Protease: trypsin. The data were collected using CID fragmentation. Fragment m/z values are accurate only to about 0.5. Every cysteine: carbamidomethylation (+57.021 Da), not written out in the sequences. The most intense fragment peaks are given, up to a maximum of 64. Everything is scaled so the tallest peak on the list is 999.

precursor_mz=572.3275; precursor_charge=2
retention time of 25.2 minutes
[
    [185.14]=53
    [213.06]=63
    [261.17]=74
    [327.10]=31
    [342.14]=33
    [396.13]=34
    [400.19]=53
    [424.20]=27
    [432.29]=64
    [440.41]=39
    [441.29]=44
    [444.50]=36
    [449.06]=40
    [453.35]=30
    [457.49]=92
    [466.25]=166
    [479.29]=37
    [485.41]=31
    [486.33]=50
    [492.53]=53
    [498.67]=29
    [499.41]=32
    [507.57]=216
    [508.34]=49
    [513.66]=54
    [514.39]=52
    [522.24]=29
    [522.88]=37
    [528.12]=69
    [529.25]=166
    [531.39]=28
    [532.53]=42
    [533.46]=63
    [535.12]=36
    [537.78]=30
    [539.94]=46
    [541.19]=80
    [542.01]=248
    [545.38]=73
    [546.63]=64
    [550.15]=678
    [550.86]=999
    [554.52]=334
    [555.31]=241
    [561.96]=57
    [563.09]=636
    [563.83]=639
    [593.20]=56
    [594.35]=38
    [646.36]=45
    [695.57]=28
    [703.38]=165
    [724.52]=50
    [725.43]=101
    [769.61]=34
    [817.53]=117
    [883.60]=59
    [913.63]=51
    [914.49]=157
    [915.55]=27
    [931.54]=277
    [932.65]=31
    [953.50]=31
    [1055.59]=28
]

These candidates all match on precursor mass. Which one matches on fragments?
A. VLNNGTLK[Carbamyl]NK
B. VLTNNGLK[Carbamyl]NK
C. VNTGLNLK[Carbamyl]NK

VLNNGTLK[Carbamyl]NK, option A. Count the b and y ions that match: 15 for A, 10 for B and 8 for C.

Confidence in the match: very likely, 90%
Ions assigned:
mz,ion
185.14,a_2
261.17,y_2
424.20,b_4-NH3
432.29,y_3
441.29,b_4
457.49,y_8-H2O++
466.25,y_8++
522.88,y_9++
545.38,y_4
563.09,precursor-H2O++
646.36,y_5
703.38,y_6
817.53,y_7
883.60,b_8
914.49,y_8-NH3
915.55,y_8-NH3 isotope
931.54,y_8
932.65,y_8 isotope